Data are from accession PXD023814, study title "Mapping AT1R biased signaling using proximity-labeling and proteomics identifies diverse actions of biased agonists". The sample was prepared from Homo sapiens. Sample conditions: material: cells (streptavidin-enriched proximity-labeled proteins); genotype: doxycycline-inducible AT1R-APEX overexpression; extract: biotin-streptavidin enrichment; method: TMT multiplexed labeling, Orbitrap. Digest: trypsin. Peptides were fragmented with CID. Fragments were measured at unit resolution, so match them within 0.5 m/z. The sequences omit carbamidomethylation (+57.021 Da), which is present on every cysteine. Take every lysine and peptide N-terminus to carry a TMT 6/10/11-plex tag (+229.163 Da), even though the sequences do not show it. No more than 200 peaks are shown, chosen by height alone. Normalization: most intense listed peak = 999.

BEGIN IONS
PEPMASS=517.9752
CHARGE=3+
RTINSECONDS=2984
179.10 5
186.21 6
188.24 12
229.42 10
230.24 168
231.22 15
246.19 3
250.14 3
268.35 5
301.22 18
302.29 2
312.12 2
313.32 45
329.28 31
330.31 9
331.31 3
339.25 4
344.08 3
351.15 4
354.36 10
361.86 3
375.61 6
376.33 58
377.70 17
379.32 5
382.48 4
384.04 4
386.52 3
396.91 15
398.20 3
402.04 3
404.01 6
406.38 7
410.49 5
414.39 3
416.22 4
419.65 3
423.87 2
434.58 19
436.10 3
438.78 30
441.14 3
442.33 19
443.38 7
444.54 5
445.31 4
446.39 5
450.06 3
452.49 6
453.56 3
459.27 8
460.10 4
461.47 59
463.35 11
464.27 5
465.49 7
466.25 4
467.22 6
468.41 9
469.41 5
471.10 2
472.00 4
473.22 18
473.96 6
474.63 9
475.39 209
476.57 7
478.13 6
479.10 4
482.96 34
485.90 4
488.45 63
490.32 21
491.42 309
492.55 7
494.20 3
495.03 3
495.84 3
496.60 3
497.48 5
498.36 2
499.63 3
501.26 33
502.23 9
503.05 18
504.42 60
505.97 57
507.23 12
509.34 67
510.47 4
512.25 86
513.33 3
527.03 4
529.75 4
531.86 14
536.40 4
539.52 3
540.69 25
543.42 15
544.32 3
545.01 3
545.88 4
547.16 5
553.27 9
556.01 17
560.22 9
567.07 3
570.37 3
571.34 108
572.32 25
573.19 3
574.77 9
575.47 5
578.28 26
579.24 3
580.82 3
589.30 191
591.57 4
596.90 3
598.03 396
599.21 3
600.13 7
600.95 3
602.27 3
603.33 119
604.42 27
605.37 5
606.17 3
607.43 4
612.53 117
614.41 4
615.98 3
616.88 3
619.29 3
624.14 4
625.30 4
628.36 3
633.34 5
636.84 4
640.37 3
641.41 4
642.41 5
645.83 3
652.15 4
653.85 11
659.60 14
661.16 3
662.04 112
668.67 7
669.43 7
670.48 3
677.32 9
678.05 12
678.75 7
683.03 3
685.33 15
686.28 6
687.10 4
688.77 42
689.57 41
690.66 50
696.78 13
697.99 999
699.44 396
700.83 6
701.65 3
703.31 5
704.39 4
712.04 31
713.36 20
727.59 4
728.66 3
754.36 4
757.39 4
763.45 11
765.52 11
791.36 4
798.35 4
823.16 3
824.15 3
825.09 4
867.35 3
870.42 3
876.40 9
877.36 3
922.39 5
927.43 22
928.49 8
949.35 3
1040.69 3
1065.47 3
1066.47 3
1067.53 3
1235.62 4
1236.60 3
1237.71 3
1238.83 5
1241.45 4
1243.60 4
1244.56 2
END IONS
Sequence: not identified
Observed mass: 1550.904 Da